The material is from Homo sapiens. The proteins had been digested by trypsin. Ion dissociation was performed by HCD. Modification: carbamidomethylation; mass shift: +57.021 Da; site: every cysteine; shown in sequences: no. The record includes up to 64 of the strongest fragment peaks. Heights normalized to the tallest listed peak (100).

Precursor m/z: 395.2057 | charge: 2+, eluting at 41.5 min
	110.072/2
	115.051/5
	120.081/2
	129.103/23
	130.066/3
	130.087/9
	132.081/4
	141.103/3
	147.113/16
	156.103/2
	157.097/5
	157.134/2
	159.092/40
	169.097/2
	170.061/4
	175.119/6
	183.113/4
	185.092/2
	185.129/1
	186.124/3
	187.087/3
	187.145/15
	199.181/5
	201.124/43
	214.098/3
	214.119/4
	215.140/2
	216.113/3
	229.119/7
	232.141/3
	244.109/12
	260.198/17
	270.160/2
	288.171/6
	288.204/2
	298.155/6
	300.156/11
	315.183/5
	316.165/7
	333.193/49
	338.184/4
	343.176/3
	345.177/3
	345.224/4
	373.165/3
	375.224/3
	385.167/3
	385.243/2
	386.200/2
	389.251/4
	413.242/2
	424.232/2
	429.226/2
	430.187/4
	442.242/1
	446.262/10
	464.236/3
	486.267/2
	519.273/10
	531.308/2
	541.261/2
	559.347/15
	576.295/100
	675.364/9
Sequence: GGVGWWK 0.85
Formula: C39H52N10O8 | Monoisotopic mass: 788.3970 Da | Mass error: -0.1 ppm
Fragment assignments: b(2) (115.05) | y(1)-H2O (129.10) | y(1)-NH3 (130.09) | y(1) (147.11) | int GV (157.10) | imm(W) (159.09) | a(3) (186.12) | b(3) (214.12) | int GW-CO (216.11) | int GW (244.11) | y(2)-H2O (315.18) | y(2)-NH3 (316.17) | y(2) (333.19) | y(5)++ (338.18) | int VGW (343.18) | int WW (373.17) | precursor-H2O++ (386.20) | int GWW (430.19) | y(3) (519.27) | y(4) (576.30) | y(5) (675.36)